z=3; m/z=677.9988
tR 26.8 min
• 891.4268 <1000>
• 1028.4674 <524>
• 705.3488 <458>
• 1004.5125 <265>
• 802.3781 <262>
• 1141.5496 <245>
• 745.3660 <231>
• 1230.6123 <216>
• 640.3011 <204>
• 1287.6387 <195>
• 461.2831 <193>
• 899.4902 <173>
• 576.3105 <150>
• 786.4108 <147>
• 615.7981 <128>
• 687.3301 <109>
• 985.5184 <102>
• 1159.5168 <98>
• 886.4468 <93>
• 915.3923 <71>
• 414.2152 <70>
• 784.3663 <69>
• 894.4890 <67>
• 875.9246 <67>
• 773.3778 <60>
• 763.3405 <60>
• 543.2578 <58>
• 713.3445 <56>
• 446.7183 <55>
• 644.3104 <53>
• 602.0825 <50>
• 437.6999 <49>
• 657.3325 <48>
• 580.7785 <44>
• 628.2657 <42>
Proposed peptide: IHYETTGPEIWEDTRGK - 0.98
Precursor mass error: +2.4 ppm | Share of listed intensity explained: 78% | Cleavages seen: 11 of 16 | Source protein: Cysteine synthase, chloroplastic/chromoplastic (OASB, P47999) | Position in protein: 226-242 | Organism: Arabidopsis thaliana
Ion assignments: b3 = 414.2152 | y7-NH3 2+ = 437.6999 | y4 = 461.2831 | b4 = 543.2578 | y5 = 576.3105 | y10 2+ = 615.7981 | y16 3+ = 640.3011 | b5 = 644.3104 | y6-H2O = 687.3301 | y6 = 705.3488 | b6 = 745.3660 | b7-H2O = 784.3663 | b7 = 802.3781 | y7 = 891.4268 | y8 = 1004.5125 | b9 = 1028.4674 | b10 = 1141.5496 | y10 = 1230.6123 | y11 = 1287.6387

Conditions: The material is from Arabidopsis thaliana. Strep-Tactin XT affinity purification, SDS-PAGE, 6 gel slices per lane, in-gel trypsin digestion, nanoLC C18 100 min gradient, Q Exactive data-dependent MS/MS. Recorded for this sample: material: rosette leaf, StrepTactin affinity eluate. Proteins were cut into peptides with trypsin. The spectra were recorded on Q Exactive.